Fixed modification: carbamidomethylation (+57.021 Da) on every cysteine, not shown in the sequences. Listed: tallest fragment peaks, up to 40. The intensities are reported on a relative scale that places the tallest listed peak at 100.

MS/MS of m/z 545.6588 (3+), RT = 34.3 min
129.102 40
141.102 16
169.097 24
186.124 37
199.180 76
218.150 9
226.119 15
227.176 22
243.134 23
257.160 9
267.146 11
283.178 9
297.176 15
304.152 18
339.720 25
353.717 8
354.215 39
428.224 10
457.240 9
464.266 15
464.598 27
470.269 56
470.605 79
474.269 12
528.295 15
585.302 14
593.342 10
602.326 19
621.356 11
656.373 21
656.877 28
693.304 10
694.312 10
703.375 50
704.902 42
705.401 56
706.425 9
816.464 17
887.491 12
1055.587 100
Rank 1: LLPAGKPAALTQQQAK
Probability correct: 99%
Elemental formula: C73H127N21O21
Error: +1.9 ppm
Share of listed intensity explained: 81%
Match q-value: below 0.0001
Organism: Toxoplasma gondii
Neutral mass: 1633.955 Da
Ions assigned: {"y2": 218.150, "y4": 474.269, "y5": 602.326, "y6": 703.375, "y7": 816.464, "y8": 887.491, "y10": 1055.587, "y10++": 528.295, "y13++": 656.373, "y14++": 704.902, "y14+++": 470.269, "b2": 227.176, "y1-H2O": 129.102, "y4-NH3": 457.240, "y5-NH3": 585.302, "a2": 199.180, "int PA-CO": 141.102, "int PA": 169.097, "int GK": 186.124, "int PAG": 226.119, "int AGK": 257.160, "int GKP": 283.178, "int PAGK": 354.215, "y14+++ 13C": 470.605, "y13++ 13C": 656.877, "y14++ 13C": 705.401}

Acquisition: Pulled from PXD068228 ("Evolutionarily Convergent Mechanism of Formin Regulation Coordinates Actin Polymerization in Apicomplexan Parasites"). Species: Toxoplasma gondii ME49. Experimental condition: strain: ME49; extract: in-gel tryptic digest. Proteins were subjected to digestion with trypsin. Spectra were acquired on Orbitrap Eclipse.